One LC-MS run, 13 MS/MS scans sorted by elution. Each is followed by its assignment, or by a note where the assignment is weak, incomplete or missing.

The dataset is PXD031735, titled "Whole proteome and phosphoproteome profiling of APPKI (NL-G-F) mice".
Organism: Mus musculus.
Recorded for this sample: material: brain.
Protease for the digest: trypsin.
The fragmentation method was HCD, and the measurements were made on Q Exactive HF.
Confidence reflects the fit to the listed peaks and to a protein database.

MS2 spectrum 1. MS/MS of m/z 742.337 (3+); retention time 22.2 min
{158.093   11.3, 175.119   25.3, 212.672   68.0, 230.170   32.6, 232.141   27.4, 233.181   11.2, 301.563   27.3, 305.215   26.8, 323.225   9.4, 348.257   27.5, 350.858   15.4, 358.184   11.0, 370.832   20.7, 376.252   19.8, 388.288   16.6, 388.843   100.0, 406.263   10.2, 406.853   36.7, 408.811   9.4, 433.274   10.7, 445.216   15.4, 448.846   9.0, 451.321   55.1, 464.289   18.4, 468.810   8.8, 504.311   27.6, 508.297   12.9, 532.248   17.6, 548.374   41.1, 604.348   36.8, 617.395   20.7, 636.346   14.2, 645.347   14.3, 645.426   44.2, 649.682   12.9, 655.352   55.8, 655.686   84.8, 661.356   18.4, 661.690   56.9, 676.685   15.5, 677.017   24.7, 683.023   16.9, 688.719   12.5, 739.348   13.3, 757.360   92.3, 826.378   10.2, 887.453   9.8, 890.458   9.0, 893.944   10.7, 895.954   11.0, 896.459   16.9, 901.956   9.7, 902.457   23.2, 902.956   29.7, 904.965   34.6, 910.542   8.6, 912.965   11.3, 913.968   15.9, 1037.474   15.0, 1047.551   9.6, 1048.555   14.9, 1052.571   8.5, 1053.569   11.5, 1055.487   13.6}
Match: [+304.2071]-AGALM[+15.9949]ARPNS[+79.9663]PQSSGS[+79.9663]GR picked at isotope +1, 0.75 or [+304.2071]-AGALM[+15.9949]ARPNS[+79.9663]PQSS[+79.9663]GSGR picked at isotope +1, 0.10
Source protein: Ankyrin repeat domain-containing protein 63 (Ankrd63, A2ARS0)
Marked peaks for the first candidate:
y1 +R	175.119
y2 +G	232.141
b1 +[+304.2071]-A	376.252
b2 +G	433.274
b3 +A	504.311
b4 +L	617.395
y1-NH3	158.093
y4-H3PO4	358.184
y5-H3PO4	445.216
y6-H3PO4	532.248
y8-H3PO4	757.360
b10-H3PO4++	636.346
a1	348.257
cleaved tag	305.215

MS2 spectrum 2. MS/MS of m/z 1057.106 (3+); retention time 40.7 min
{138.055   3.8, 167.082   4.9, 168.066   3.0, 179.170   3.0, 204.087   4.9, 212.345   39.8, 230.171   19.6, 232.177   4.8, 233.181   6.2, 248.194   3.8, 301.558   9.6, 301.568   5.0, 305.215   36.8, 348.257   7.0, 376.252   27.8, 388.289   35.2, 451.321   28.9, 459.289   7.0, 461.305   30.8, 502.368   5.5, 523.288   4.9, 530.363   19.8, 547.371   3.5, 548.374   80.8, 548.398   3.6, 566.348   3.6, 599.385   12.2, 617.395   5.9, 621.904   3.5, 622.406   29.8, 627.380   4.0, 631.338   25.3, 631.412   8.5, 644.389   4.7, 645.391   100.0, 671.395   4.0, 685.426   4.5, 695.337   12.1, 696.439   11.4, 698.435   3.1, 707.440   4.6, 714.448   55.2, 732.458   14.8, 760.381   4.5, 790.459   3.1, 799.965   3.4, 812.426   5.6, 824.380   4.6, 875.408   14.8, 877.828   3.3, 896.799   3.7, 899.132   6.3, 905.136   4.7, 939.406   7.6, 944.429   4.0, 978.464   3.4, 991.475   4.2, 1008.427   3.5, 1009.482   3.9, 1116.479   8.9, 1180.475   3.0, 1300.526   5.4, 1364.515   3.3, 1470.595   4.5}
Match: [+304.2071]-AM[+15.9949]GDEDS[+79.9663]GDS[+79.9663]DTS[+79.9663]PK[+304.2071]PS[+79.9663]PK[+304.2071], 0.55 or [+304.2071]-AM[+15.9949]GDEDS[+79.9663]GDSDT[+79.9663]S[+79.9663]PK[+304.2071]PS[+79.9663]PK[+304.2071], 0.25 or [+304.2071]-AM[+15.9949]GDEDS[+79.9663]GDS[+79.9663]DT[+79.9663]SPK[+304.2071]PS[+79.9663]PK[+304.2071], 0.10 or [+304.2071]-AM[+15.9949]GDEDSGDS[+79.9663]DT[+79.9663]S[+79.9663]PK[+304.2071]PS[+79.9663]PK[+304.2071], 0.05
Source protein: Disks large-associated protein 1 (Dlgap1, Q9D415)
Marked peaks for the first candidate:
y1 +K[+304.2071]	451.321
y2 +P	548.374
y4 +PS[+79.9663]	812.426
y6++ +PK[+304.2071]	671.395
b1 +[+304.2071]-A	376.252
b2 +M[+15.9949]	523.288
b4 +GD	695.337
b5 +E	824.380
b6 +D	939.406
y2-H2O	530.363
y3-H3PO4	617.395
y4-H3PO4	714.448
y6-H3PO4++	622.406
b2-CH4SO	459.289
b4-CH4SO	631.338
b5-CH4SO	760.381
b6-CH4SO	875.408
b7-H3PO4	1008.427
b9-H3PO4	1180.475
a1	348.257
cleaved tag	305.215

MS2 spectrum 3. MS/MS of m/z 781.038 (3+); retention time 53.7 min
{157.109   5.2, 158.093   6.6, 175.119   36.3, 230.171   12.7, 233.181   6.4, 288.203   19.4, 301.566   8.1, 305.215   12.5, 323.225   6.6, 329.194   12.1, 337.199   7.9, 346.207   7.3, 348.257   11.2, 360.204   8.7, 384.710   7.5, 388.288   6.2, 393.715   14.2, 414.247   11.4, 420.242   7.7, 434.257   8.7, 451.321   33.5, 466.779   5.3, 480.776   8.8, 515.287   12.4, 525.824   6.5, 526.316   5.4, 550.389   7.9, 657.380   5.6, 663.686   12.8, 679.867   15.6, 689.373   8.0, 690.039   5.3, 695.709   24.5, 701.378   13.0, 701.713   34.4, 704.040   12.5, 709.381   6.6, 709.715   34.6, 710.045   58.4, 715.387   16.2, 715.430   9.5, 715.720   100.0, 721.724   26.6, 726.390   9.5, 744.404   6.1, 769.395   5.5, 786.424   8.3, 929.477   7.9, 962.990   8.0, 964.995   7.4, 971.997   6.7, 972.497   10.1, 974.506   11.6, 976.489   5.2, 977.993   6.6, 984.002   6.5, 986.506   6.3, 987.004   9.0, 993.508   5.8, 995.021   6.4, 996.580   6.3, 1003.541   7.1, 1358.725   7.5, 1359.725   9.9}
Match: [+304.2071]-EREIQS[+79.9663]ITDESRGS[+79.9663]IR picked at isotope +1, 0.65 or [+304.2071]-EREIQS[+79.9663]ITDES[+79.9663]RGSIR picked at isotope +1, 0.20
Source protein: Solute carrier family 12 member 5 (Slc12a5, Q91V14)
Marked peaks for the first candidate:
y1 +R	175.119
y2 +I	288.203
b1 +[+304.2071]-E	434.257
b3++ +RE	360.204
b5++ +IQ	480.776
y1-H2O	157.109
y1-NH3	158.093
y4-H3PO4	414.247
y6-H3PO4	657.380
y6-H3PO4++	329.194
y7-H3PO4	786.424
y7-H3PO4++	393.715
b6-H3PO4++	515.287
b9-H3PO4	1358.725
b9-H3PO4++	679.867
cleaved tag	305.215
b9-H3PO4 iso1	1359.725

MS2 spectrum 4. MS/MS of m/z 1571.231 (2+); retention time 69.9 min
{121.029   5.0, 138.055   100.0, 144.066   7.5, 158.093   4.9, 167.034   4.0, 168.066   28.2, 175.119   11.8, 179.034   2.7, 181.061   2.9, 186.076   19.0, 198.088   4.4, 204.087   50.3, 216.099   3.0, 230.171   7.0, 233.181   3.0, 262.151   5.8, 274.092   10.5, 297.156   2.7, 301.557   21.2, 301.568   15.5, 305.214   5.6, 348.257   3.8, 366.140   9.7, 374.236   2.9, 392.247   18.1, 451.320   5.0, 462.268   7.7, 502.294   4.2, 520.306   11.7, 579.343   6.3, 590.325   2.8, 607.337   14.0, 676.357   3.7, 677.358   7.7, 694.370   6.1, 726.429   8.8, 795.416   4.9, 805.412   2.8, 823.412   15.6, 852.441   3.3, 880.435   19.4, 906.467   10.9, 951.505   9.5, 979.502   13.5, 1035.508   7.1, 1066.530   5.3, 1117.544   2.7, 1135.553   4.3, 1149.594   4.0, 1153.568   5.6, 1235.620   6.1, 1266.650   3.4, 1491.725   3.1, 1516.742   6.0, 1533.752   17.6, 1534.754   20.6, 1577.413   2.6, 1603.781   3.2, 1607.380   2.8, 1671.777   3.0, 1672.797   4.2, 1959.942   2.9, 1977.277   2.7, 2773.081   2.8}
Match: [+304.2071]-SQSSEGVSSLSSS[+79.9663]PSNSLETQSQSLSR picked at isotope +1, 0.65 or [+304.2071]-SQSSEGVSSLS[+79.9663]SSPSNSLETQSQSLSR picked at isotope +1, 0.20 or [+304.2071]-SQSSEGVSSLSS[+79.9663]SPSNSLETQSQSLSR picked at isotope +1, 0.10
Marked peaks for the first candidate:
y1 +R	175.119
y2 +S	262.151
y4 +SL	462.268
y5 +Q	590.325
y6 +S	677.358
y7 +Q	805.412
y8 +T	906.467
y9 +E	1035.508
y11 +SL	1235.620
y14 +PSN	1533.752
b1 +[+304.2071]-S	392.247
b2 +Q	520.306
b3 +S	607.337
b4 +S	694.370
b5 +E	823.412
b6 +G	880.435
b7 +V	979.502
b8 +S	1066.530
b9 +S	1153.568
b10 +L	1266.650
y1-NH3	158.093
b2-H2O	502.294
b4-H2O	676.357
b9-H2O	1135.553
a3	579.343
a5	795.416
a6	852.441
a7	951.505
cleaved tag	305.214
y14 iso1	1534.754

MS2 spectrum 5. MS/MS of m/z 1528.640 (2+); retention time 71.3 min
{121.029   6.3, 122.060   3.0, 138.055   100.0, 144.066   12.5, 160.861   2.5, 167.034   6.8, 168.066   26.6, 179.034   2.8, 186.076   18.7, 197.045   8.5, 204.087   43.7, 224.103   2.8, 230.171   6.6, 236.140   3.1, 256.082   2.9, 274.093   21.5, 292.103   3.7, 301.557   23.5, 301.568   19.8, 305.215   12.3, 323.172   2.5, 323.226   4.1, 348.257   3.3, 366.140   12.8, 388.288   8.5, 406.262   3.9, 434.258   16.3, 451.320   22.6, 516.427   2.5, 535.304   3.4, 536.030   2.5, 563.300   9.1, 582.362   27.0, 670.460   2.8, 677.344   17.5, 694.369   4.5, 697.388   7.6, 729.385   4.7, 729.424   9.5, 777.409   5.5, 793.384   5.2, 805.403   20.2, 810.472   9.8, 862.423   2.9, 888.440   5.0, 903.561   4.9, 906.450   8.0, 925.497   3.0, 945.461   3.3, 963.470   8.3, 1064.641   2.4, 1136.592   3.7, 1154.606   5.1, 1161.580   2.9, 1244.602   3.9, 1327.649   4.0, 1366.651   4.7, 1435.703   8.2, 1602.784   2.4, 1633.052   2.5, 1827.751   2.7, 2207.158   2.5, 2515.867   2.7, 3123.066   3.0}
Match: [+304.2071]-EENQTGPTT[+79.9663]T[+79.9663]PS[+79.9663]DTQDLDMK[+304.2071], 0.85 or [+304.2071]-EENQTGPT[+79.9663]TT[+79.9663]PS[+79.9663]DTQDLDMK[+304.2071], 0.10
Modifications: a TMTpro tag on the N-terminus, phosphorylation on T9, phosphorylation on T10, phosphorylation on S12 and a TMTpro tag on K20
Elemental formula: C104[13C]14H195N26[15N]4O55P3S
Source protein: Paralemmin-1 (Palm, Q9Z0P4)
Marked peaks for the first candidate:
y1 +K[+304.2071]	451.320
y2 +M	582.362
y3 +D	697.388
y4 +L	810.472
y5 +D	925.497
y7 +TQ	1154.606
b1 +[+304.2071]-E	434.258
b2 +E	563.300
b3 +N	677.344
b4 +Q	805.403
b5 +T	906.450
b6 +G	963.470
b8 +PT	1161.580
y7-H2O	1136.592
y10-H3PO4	1435.703
b5-H2O	888.440
b6-H2O	945.461
b9-H3PO4	1244.602
a1	406.262
a2	535.304
a4	777.409
cleaved tag	305.215

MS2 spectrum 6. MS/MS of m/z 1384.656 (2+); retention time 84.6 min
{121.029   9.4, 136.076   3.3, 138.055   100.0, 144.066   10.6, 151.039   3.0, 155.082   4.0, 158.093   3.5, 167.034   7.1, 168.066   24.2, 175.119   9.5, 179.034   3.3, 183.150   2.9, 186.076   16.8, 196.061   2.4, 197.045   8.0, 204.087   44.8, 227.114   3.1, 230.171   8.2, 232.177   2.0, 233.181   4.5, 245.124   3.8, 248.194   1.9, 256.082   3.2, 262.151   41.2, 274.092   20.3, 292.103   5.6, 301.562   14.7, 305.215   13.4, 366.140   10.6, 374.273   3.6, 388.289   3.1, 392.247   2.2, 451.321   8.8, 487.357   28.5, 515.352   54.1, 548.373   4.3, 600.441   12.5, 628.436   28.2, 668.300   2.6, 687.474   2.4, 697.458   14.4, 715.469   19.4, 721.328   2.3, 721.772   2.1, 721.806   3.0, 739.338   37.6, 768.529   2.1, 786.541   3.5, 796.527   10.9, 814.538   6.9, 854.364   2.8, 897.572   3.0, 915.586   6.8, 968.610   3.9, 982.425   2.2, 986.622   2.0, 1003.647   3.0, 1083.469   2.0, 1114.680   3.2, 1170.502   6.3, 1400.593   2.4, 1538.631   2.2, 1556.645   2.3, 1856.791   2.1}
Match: [+304.2071]-PLISVTAQS[+79.9663]STESTQDAYQDSR, 0.55 or [+304.2071]-PLISVTAQSS[+79.9663]TESTQDAYQDSR, 0.40
Source protein: Disks large-associated protein 2 (Dlgap2, Q8BJ42)
Marked peaks for the first candidate:
y1 +R	175.119
y2 +S	262.151
y5 +YQD	668.300
y6 +A	739.338
y7 +D	854.364
y8 +Q	982.425
y9 +T	1083.469
y10 +S	1170.502
y12 +TE	1400.593
b2 +[+304.2071]-PL	515.352
b3 +I	628.436
b4 +S	715.469
b5 +V	814.538
b6 +T	915.586
b7 +A	986.622
b8 +Q	1114.680
y1-NH3	158.093
y2-NH3	245.124
y6-H2O	721.328
y14-H3PO4	1556.645
y17-H3PO4	1856.791
b4-H2O	697.458
b5-H2O	796.527
b6-H2O	897.572
b7-H2O	968.610
a1	374.273
a2	487.357
a3	600.441
a4	687.474
a5	786.541
immonium Y	136.076
cleaved tag	305.215

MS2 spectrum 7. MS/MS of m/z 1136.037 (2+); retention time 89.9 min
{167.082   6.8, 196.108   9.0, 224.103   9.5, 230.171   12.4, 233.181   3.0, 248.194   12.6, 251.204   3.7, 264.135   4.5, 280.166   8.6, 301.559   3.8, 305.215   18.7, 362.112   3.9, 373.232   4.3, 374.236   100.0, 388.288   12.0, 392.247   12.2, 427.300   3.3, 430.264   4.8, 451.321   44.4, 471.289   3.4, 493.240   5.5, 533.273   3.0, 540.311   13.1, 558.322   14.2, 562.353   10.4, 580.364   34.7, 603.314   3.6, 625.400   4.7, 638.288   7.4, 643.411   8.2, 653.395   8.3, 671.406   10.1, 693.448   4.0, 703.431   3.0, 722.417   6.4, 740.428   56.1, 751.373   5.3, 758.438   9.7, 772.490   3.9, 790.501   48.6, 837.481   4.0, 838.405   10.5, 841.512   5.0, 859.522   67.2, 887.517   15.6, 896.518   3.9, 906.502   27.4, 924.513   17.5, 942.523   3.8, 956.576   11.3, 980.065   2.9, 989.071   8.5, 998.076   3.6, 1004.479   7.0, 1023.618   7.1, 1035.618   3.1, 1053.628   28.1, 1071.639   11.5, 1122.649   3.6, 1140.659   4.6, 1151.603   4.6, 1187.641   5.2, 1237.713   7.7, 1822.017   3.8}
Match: [+304.2071]-S[+79.9663]PSLS[+79.9663]PSPPS[+79.9663]PIEK[+304.2071], 0.85 or [+304.2071]-SPS[+79.9663]LS[+79.9663]PSPPS[+79.9663]PIEK[+304.2071], 0.10
Modifications: a TMTpro tag on the N-terminus, phosphorylation on S1, phosphorylation on S5, phosphorylation on S10 and a TMTpro tag on K14
Elemental formula: C79[13C]14H156N17[15N]4O37P3
Source protein: Microtubule-associated protein 1B (Map1b, P14873)
Marked peaks for the first candidate:
y1 +K[+304.2071]	451.321
y2 +E	580.364
y3 +I	693.448
y4 +P	790.501
y7 +PPS[+79.9663]	1151.603
y2-H2O	562.353
y4-H2O	772.490
y5-H3PO4	859.522
y6-H3PO4	956.576
y7-H3PO4	1053.628
y8-H3PO4	1140.659
y9-H3PO4	1237.713
b2-H3PO4	471.289
b3-H3PO4	558.322
b3-H2O	638.288
b4-H3PO4	671.406
b4-H2O	751.373
b5-H3PO4	838.405
PPS[+79.9663] internal	362.112
cleaved tag	305.215

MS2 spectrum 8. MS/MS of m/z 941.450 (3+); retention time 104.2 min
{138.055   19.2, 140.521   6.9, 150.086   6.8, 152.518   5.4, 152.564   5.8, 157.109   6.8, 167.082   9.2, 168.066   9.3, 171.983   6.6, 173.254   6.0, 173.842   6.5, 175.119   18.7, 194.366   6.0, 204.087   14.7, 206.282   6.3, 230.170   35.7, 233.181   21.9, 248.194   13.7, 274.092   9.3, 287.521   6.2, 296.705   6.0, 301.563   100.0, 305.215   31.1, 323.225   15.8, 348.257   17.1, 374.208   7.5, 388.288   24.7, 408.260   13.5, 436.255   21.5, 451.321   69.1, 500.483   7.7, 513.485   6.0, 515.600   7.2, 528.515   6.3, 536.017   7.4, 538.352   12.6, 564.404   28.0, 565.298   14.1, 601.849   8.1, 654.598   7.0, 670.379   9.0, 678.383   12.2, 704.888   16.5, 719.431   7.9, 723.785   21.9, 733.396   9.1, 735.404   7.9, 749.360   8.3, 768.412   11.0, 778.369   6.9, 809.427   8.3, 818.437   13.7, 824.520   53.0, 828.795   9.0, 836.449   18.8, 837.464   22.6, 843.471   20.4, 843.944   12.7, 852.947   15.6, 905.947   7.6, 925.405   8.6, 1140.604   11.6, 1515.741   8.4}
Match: [+304.2071]-MELGTPLRHS[+79.9663]GS[+79.9663]TS[+79.9663]PYLK[+304.2071], 0.50 or [+304.2071]-MELGTPLRHS[+79.9663]GST[+79.9663]S[+79.9663]PYLK[+304.2071], 0.40
Source protein: Serine/arginine repetitive matrix protein 2 (Srrm2, Q8BTI8)
Marked peaks for the first candidate:
y1 +K[+304.2071]	451.321
y2 +L	564.404
y4 +PY	824.520
b1 +[+304.2071]-M	436.255
b2 +E	565.298
b3 +L	678.383
b4 +G	735.404
b5 +T	836.449
b8++ +PLR	601.849
b9++ +H	670.379
b5-H2O	818.437
b10-H3PO4++	704.888
b11-H3PO4++	733.396
a1	408.260
PYL internal	374.208
cleaved tag	305.215

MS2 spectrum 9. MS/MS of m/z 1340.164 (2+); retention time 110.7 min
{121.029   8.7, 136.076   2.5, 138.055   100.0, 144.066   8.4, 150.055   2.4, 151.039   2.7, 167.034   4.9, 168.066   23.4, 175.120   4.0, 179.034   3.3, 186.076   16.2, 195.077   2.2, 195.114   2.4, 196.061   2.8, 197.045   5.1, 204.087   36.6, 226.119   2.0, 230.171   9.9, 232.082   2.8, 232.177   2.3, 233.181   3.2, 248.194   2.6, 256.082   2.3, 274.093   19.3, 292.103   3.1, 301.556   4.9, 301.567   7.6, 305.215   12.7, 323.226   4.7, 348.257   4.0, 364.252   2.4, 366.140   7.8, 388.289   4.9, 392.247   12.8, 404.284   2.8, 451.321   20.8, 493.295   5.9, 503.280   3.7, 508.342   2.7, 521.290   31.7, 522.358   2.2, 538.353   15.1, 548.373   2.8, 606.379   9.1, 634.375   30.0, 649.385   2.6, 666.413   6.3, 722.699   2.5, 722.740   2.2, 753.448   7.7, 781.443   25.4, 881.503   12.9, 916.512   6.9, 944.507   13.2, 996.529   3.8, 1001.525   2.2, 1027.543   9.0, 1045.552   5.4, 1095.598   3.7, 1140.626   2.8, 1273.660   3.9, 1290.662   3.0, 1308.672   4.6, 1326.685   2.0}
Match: [+304.2071]-SELFYTLNGS[+79.9663]SVDSQQSK[+304.2071] picked at isotope +1, 0.45 or [+304.2071]-SELFYTLNGSS[+79.9663]VDSQQSK[+304.2071] picked at isotope +1, 0.45 or [+304.2071]-SELFYT[+79.9663]LNGSSVDSQQSK[+304.2071] picked at isotope +1, 0.10
Source protein: Ubiquitin carboxyl-terminal hydrolase CYLD (Cyld, Q80TQ2)
Marked peaks for the first candidate:
y1 +K[+304.2071]	451.321
y2 +S	538.353
y3 +Q	666.413
y5 +SQ	881.503
y6 +D	996.529
y7 +V	1095.598
b1 +[+304.2071]-S	392.247
b2 +E	521.290
b3 +L	634.375
b4 +F	781.443
b5 +Y	944.507
b6 +T	1045.552
y3-NH3	649.385
y10-H3PO4	1308.672
b2-H2O	503.280
b6-H2O	1027.543
b7-H2O	1140.626
a1	364.252
a2	493.295
a3	606.379
a4	753.448
a5	916.512
immonium Y	136.076
cleaved tag	305.215

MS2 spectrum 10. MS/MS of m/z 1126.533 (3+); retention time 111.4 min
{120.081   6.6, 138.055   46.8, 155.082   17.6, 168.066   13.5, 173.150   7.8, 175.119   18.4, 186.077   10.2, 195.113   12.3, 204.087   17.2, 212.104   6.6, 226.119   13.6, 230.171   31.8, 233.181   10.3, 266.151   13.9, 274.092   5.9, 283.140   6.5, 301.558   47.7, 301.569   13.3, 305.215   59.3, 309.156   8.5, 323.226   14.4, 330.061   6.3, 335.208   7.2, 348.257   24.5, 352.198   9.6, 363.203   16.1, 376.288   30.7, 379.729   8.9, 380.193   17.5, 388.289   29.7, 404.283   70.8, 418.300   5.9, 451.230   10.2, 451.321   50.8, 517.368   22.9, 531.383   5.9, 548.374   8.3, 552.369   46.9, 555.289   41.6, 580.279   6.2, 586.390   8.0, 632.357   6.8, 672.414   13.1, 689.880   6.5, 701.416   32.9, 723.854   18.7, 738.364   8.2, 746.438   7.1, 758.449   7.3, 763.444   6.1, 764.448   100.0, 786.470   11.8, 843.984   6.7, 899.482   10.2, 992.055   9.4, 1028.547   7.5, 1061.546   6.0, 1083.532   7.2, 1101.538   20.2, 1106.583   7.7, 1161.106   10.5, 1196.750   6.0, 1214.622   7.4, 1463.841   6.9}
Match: [+304.2071]-VIS[+79.9663]DS[+79.9663]ESDIGGS[+79.9663]DVEFK[+304.2071]PDTK[+304.2071], 0.45 or [+304.2071]-VIS[+79.9663]DSES[+79.9663]DIGGS[+79.9663]DVEFK[+304.2071]PDTK[+304.2071], 0.35 or [+304.2071]-VIS[+79.9663]DS[+79.9663]ES[+79.9663]DIGGSDVEFK[+304.2071]PDTK[+304.2071], 0.15 or [+304.2071]-VISDS[+79.9663]ES[+79.9663]DIGGS[+79.9663]DVEFK[+304.2071]PDTK[+304.2071], 0.05
Source protein: DNA mismatch repair protein Msh6 (Msh6, P54276)
Marked peaks for the first candidate:
y1 +K[+304.2071]	451.321
y2 +T	552.369
y4 +PD	764.448
y5 +K[+304.2071]	1196.750
y6++ +F	672.414
y8++ +VE	786.470
y9++ +D	843.984
b1 +[+304.2071]-V	404.283
b2 +I	517.368
y4-H2O	746.438
y13-H3PO4++	992.055
b3-H3PO4	586.390
b4-H3PO4	701.416
a1	376.288
immonium F	120.081
cleaved tag	305.215

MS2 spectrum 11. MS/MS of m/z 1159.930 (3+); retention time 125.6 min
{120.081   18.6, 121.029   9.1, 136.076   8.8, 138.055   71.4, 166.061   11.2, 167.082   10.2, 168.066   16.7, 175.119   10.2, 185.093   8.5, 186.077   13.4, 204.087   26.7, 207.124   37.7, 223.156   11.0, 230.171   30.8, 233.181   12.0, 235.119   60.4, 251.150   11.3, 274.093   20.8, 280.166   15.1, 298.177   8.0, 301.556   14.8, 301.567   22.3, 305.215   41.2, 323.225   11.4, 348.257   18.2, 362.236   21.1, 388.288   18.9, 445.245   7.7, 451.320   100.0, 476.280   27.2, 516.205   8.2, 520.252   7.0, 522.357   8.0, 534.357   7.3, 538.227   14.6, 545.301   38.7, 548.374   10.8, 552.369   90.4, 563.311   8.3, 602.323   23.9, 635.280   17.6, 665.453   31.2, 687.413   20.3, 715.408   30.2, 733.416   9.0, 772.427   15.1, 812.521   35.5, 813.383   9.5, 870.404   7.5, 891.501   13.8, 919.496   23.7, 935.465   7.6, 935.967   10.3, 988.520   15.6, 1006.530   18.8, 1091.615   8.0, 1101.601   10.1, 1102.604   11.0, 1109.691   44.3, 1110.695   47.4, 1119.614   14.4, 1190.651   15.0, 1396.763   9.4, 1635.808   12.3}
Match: [+304.2071]-GNS[+79.9663]GLGFSIAGGTDNPHIGDDPSIFITK[+304.2071] picked at isotope +2, 0.90
Modifications: a TMTpro tag on the N-terminus, phosphorylation on S3 and a TMTpro tag on K28
Elemental formula: C138[13C]14H238N35[15N]4O51P
Marked peaks:
y1 +K[+304.2071]	451.320
y2 +T	552.369
y3 +I	665.453
y4 +F	812.521
y7 +PSI	1109.691
y10 +GDD	1396.763
b1 +[+304.2071]-G	362.236
b2 +N	476.280
b5 +S[+79.9663]GL	813.383
b6 +G	870.404
y2-H2O	534.357
b3-H3PO4	545.301
b4-H3PO4	602.323
b5-H3PO4	715.408
b6-H3PO4	772.427
b7-H3PO4	919.496
b8-H3PO4	1006.530
b9-H3PO4	1119.614
b10-H3PO4	1190.651
PS-H2O internal	167.082
PS internal	185.093
PH-CO internal	207.124
HI-CO internal	223.156
PH internal	235.119
HI internal	251.150
PSI-H2O internal	280.166
PSI internal	298.177
PSIF internal	445.245
PHIGD internal	520.252
PHIGDD internal	635.280
immonium F	120.081
cleaved tag	305.215
y7 iso1	1110.695

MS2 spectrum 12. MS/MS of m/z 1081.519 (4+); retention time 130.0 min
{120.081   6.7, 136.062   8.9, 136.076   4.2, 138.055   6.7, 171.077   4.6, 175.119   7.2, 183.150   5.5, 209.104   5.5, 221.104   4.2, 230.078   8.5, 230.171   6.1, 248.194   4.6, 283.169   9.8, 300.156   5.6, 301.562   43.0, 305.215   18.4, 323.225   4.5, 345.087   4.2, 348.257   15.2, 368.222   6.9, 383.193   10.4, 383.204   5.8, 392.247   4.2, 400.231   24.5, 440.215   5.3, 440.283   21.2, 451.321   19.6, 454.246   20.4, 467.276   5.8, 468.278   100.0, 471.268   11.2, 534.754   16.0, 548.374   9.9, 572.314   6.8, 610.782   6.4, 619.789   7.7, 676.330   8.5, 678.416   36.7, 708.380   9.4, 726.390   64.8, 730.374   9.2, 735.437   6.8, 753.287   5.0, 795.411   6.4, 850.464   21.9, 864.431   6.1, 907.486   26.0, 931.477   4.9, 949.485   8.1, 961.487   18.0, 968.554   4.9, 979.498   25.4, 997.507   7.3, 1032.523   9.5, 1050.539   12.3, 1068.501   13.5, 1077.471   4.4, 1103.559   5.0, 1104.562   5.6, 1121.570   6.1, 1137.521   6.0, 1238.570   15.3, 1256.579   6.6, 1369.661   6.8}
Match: [+304.2071]-YPLGDGC[+58.0055]STLLADVLQTHNTVFQEHAAPSS[+79.9663]PGTAPAGR picked at isotope +2, 0.80
Marked peaks:
y1 +R	175.119
y4 +PAG	400.231
y5 +A	471.268
y6 +T	572.314
y8 +PG	726.390
y11 +PSS[+79.9663]	1077.471
b1 +[+304.2071]-Y	468.278
b3 +PL	678.416
b4 +G	735.437
b5 +D	850.464
b6 +G	907.486
b7 +C[+58.0055]	1068.501
b9 +ST	1256.579
b10 +L	1369.661
y4-NH3	383.204
y5-NH3	454.246
y8-H2O	708.380
y9-H3PO4	795.411
y11-H3PO4	979.498
y12-H3PO4	1050.539
y13-H3PO4	1121.570
b8-H2O	1137.521
b9-H2O	1238.570
a1	440.283
HA internal	209.104
GDG internal	230.078
LAD internal	300.156
PLGD internal	383.193
PLGDG internal	440.215
immonium F	120.081
immonium Y	136.076
cleaved tag	305.215

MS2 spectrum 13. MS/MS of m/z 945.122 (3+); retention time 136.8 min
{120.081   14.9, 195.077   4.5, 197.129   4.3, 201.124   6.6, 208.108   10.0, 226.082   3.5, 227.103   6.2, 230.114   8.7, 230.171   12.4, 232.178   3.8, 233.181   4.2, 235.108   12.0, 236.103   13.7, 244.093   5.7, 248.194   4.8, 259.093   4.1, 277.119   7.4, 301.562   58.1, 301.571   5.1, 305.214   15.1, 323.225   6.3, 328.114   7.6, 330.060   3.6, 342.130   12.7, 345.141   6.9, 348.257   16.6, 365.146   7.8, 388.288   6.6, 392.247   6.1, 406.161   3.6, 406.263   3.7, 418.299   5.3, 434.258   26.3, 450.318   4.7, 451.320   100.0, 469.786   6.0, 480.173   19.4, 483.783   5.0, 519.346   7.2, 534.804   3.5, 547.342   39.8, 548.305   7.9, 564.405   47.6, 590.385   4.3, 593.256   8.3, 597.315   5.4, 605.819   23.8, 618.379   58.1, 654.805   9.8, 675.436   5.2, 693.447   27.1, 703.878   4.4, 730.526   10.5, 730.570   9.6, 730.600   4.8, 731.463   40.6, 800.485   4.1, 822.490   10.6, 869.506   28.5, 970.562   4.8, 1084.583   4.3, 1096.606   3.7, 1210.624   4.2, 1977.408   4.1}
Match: [+304.2071]-ELALS[+79.9663]S[+79.9663]PEDLTQDFEELK[+304.2071] picked at isotope +1, 0.95
Modifications: a TMTpro tag on the N-terminus, phosphorylation on S5, phosphorylation on S6 and a TMTpro tag on K18
Elemental formula: C106[13C]14H194N22[15N]4O47P2
Source protein: Microtubule-associated protein 1A (Map1a, Q9QYR6)
Marked peaks:
y1 +K[+304.2071]	451.320
y2 +L	564.405
y3 +E	693.447
y4 +E	822.490
y6 +DF	1084.583
b1 +[+304.2071]-E	434.258
b2 +L	547.342
b3 +A	618.379
b4 +L	731.463
y3-H2O	675.436
b5-H3PO4	800.485
a1	406.263
a2	519.346
a3	590.385
PE internal	227.103
TQ internal	230.114
QD internal	244.093
EE internal	259.093
FE internal	277.119
PED internal	342.130
TQD internal	345.141
FEE internal	406.161
immonium F	120.081
cleaved tag	305.214